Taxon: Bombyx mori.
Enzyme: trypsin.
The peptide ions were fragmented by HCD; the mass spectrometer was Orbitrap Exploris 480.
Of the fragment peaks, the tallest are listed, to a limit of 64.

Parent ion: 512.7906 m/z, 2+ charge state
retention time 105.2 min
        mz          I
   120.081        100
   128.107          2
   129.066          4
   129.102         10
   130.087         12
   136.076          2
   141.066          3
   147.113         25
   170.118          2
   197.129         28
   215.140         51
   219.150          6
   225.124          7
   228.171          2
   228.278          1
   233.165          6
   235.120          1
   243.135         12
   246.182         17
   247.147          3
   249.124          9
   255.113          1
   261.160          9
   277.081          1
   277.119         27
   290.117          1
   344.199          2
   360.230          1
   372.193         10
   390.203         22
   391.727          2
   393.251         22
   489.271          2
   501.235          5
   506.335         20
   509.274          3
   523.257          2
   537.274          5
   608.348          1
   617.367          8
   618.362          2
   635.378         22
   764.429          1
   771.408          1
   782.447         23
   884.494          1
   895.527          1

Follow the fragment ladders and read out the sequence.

Taking the precursor at m/z 512.7906 with its charge of 2+, we get a neutral mass of 1023.567 Da.

y series, C-terminal residue first, counted from water plus a proton (19.018):
y1 147.113: +128.095 = K
y2 246.182: +99.069 = V
y3 393.251: +147.069 = F
y4 506.335: +113.084 = L/I
y5 635.378: +129.043 = E
y6 782.447: +147.069 = F
y7 895.527: +113.080 = L/I
Step from the final y ion to the whole peptide (MH+): 129.05 = E

For the b series, read from the N-terminus and start from a proton (1.007):
b2 243.135: +242.128 = perhaps E + L/I, or K + N (order unknown)
b3 390.203: +147.068 = F

Peptide match ELFEIFVK; calc. mass 1023.564 Da. The ladders do not distinguish L from I.

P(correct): 99%
Peak labels: 120.081: immonium F; 129.102: y1-H2O; 130.087: y1-NH3; 147.113: y1; 215.140: a2; 219.150: int FV-CO; 225.124: b2-H2O; 228.171: y2-H2O; 233.165: int LF-CO; 243.135: b2; 246.182: y2; 247.147: int FV; 249.124: int FE-CO; 261.160: int LF; 277.119: int FE; 360.230: int IFV; 372.193: b3-H2O; 390.203: b3; 391.727: y6++; 393.251: y3; 489.271: int EIFV; 501.235: b4-H2O; 506.335: y4; 537.274: int FEIF; 617.367: y5-H2O; 635.378: y5; 764.429: y6-H2O; 782.447: y6; 895.527: y7